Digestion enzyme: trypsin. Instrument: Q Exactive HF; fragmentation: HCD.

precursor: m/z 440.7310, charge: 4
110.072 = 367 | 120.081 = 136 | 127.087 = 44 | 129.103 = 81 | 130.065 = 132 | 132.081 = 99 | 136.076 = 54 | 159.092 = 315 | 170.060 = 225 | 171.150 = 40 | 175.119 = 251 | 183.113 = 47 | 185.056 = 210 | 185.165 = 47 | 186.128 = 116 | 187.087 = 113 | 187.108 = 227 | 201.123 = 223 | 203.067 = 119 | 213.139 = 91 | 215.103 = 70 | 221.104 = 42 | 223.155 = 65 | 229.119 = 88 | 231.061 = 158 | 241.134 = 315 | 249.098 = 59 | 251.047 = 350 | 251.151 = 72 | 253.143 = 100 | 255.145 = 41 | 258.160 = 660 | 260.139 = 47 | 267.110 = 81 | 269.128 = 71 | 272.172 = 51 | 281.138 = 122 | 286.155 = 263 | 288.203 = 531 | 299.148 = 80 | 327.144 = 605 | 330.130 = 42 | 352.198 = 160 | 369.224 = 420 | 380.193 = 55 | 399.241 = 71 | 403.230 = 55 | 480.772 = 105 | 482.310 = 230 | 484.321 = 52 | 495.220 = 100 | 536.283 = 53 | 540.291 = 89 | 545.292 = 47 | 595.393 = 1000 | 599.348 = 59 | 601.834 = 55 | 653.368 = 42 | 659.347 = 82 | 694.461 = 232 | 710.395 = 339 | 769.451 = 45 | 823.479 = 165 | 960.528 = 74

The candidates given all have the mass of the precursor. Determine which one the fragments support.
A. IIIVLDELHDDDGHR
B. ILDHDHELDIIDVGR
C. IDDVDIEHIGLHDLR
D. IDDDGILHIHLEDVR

Answer: C

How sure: secure, 99%
Fragment assignments: {"110.072": "Imm-H", "175.119": "y1", "201.123": "a2", "229.119": "b2", "288.203": "y2", "330.130": "internal DDV", "380.193": "internal IEH", "403.230": "y3", "480.772": "y8++", "495.220": "internal DIEH", "536.283": "y9-H2O++", "540.291": "y4", "545.292": "y9++", "601.834": "y10++", "653.368": "y5", "659.347": "y11++", "710.395": "y6", "823.479": "y7", "960.528": "y8"}